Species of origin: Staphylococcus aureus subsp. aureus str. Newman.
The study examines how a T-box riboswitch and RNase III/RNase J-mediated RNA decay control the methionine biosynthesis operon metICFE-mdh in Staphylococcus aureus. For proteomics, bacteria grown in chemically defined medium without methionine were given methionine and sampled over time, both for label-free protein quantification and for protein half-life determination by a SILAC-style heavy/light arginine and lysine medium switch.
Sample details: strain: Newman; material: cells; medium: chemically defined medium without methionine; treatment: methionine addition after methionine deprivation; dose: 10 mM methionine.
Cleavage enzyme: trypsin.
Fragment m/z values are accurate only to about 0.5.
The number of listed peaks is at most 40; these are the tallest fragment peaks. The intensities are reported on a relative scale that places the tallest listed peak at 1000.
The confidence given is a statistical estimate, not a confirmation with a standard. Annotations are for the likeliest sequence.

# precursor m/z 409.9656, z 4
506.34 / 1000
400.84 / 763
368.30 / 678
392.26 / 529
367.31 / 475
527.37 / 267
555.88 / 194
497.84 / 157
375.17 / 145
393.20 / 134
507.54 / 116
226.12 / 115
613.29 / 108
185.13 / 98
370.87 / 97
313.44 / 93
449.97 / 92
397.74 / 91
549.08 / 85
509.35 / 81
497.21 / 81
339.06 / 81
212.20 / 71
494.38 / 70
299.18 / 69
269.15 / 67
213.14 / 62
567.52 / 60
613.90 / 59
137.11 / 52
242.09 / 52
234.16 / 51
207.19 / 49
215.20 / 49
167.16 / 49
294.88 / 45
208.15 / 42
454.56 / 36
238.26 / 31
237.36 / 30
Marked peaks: y1 +R[Label:13C(6)15N(4)] (185.13); y2 +N (299.18); y4 +DL (527.37); b8(2+) (449.97); b9(2+) +L (506.34); b10(2+) +V (555.88); b11(2+) +D (613.29); y1-H2O (167.16); y4-H2O (509.35); b9-H2O(2+) (497.21)
Proposed peptide: STHK[Label:13C(6)15N(2)]GEYSLVDLNR[Label:13C(6)15N(4)] (more likely than not)